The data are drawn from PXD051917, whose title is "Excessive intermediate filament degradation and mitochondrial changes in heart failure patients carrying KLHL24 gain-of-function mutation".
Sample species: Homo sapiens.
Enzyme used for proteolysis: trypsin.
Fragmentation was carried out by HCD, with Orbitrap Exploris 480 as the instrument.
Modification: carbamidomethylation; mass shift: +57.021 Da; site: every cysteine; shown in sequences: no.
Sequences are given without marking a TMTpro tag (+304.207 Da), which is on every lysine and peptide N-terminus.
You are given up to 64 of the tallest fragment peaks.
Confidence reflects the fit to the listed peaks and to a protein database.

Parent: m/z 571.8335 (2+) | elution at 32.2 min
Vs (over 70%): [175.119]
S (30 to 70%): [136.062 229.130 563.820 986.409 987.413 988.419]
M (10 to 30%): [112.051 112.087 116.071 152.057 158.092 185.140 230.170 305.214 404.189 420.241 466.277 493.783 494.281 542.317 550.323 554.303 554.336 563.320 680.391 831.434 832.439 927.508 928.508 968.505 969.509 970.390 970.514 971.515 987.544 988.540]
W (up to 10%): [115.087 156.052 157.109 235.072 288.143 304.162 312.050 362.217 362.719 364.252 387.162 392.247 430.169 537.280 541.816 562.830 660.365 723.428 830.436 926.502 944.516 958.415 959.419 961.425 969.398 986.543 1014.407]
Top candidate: DRTPPPR (prob. 0.80)
Annotation:
  175.12 y1
  563.32 precursor-NH3^2
  112.09 immonium R-NH3
  466.28 y4
  158.09 y1-NH3
  420.24 b1
  305.21 cleaved tag
  660.37 b3-NH3
  392.25 a1
  157.11 y1-H2O
  723.43 y6
  562.83 precursor-H2O^2
  362.22 y6^2